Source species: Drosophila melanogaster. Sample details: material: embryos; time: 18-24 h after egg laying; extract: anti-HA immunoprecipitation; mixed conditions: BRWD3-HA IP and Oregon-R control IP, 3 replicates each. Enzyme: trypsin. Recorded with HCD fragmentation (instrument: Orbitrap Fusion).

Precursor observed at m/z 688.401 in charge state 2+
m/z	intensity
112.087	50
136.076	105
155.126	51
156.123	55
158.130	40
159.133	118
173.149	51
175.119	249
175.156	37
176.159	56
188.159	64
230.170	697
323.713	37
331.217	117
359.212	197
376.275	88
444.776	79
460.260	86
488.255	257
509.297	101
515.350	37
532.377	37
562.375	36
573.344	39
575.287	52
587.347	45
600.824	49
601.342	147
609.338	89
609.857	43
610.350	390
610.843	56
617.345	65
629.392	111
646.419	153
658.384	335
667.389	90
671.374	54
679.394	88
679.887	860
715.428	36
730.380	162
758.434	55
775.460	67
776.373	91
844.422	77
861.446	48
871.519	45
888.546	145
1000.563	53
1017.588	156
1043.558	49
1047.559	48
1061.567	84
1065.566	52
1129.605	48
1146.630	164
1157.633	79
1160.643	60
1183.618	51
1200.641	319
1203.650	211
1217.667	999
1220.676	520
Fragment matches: 679.887 precursor-NH3(2+); 230.170 whole tag; 488.255 b2; 175.119 y1; 359.212 b1; 730.380 b4; 1017.588 y6; 646.419 y3; 601.342 b3; 888.546 y5; 331.217 a1; 629.392 y3-NH3; 509.297 y6(2+); 679.394 precursor-H2O(2+); 460.260 a2; 444.776 y5(2+); 844.422 b5; 775.460 y4; 758.434 y4-NH3; 1000.563 y6-NH3; 112.087 imm(R-NH3); 871.519 y5-NH3; 573.344 a3; 532.377 y2; 515.350 y2-NH3
Shortlist:
1) [TMT6plex]-EEIENK[TMT6plex]R (0.99)
Elemental formula: C53[13C]8H104N14[15N]2O19 | Share of listed intensity explained: 46% | Bonds covered: 6 of 6 | Measured neutral mass: 1374.787 Da | Order not shown by the fragments: none